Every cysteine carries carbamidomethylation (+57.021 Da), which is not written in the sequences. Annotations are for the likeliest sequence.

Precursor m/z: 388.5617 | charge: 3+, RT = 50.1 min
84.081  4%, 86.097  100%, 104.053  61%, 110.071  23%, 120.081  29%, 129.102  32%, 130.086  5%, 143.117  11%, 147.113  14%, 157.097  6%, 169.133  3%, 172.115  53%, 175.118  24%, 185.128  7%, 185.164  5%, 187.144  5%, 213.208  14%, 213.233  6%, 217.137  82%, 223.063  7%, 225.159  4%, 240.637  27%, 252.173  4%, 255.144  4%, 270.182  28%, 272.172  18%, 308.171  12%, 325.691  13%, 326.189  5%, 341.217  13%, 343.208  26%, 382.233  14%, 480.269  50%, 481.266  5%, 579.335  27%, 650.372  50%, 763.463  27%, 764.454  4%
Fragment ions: 175.118: y1, 272.172: y2, 343.208: y3, 480.269: y4, 240.637: y4²⁺, 579.335: y5, 650.372: y6, 325.691: y6²⁺, 763.463: y7, 382.233: y7²⁺, 255.144: y2-NH3, 326.189: y3-NH3, 217.137: a2, 129.102: internal GV-CO, 157.097: internal GV, 185.128: internal IA, 270.182: internal LGV, 308.171: internal AVH, 341.217: internal GVIA, 86.097: immonium L/I, 104.053: immonium M, 110.071: immonium H
Sequence: MLGVIAVHAPR - 99%
Monoisotopic mass: 1162.6645 Da | Error: -1.0 ppm | Bonds covered: 7 of 10 | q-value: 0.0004 | Source protein: VWFD domain-containing protein (DPMN_105036, A0A9D4H8U5) | Residues: 537-547 | Measured neutral mass: 1162.663 Da

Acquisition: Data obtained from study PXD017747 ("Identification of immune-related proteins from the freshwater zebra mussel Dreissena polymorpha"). Sample origin: Dreissena polymorpha. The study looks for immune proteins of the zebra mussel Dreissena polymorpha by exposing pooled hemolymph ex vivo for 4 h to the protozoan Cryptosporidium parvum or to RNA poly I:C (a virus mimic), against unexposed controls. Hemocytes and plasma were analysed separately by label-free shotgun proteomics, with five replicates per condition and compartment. Protease used: trypsin. These spectra were measured on Q Exactive HF.